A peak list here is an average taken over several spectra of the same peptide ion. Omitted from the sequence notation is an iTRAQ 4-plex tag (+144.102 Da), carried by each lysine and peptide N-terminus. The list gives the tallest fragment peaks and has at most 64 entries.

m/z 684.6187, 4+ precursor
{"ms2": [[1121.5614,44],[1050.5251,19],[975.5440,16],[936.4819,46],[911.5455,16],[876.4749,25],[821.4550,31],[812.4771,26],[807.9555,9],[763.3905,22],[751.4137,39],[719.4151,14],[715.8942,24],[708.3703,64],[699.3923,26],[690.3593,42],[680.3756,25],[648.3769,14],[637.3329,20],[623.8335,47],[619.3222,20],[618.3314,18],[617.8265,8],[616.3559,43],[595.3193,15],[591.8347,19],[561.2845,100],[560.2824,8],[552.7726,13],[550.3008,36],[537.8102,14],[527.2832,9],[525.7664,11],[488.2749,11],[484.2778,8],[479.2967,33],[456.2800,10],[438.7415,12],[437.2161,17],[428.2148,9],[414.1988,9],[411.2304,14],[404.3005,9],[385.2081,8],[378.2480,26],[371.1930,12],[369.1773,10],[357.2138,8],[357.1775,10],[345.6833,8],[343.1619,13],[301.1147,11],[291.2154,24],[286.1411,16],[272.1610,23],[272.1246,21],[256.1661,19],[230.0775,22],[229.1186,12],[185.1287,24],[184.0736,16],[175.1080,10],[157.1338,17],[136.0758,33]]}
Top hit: EYISAIDNAIAALGDVVLM[+15.9949]HTSK - 99%
Mods: oxidation on M19
Monoisotopic mass: 2734.4455 Da
Matched intensity: 81%
Backbone bonds with an ion: 21 of 22
Residues whose order the peaks leave open: E1-Y2
Peak assignments: 136.0758 is immonium Y, 157.1338 is int AI-CO, 185.1287 is int AI, 229.1186 is int ID, 230.0775 is int DN, 256.1661 is int AIA, 272.1246 is int GDV, 272.1610 is int ISA, 286.1411 is int LGD, 291.2154 is y(1), 301.1147 is int DNA, 343.1619 is int IDN, 357.1775 is int ALGD, 371.1930 is int GDVV, 378.2480 is y(2), 385.2081 is int LGDV, 414.1988 is int AIDN, 437.2161 is b(2), 438.7415 is y(6)^2, 456.2800 is y(7)-CH4SO^2, 479.2967 is y(3), 488.2749 is y(7)^2, 537.8102 is y(8)^2, 550.3008 is b(3), 591.8347 is y(10)-CH4SO^2, 595.3193 is y(9)^2, 616.3559 is y(4), 619.3222 is b(4)-H2O, 623.8335 is y(10)^2, 637.3329 is b(4), 648.3769 is y(11)-CH4SO^2, 680.3756 is y(11)^2, 690.3593 is b(5)-H2O, 699.3923 is y(5)-CH4SO, 708.3703 is b(5), 715.8942 is y(12)^2, 719.4151 is y(13)-CH4SO^2, 751.4137 is y(13)^2, 763.3905 is y(5), 807.9555 is y(14)^2, 812.4771 is y(6)-CH4SO, 821.4550 is b(6), 876.4749 is y(6), 911.5455 is y(7)-CH4SO, 936.4819 is b(7), 975.5440 is y(7), 1050.5251 is b(8), 1121.5614 is b(9)

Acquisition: The biological material was derived from Plasmodium falciparum. Dissociation method: HCD.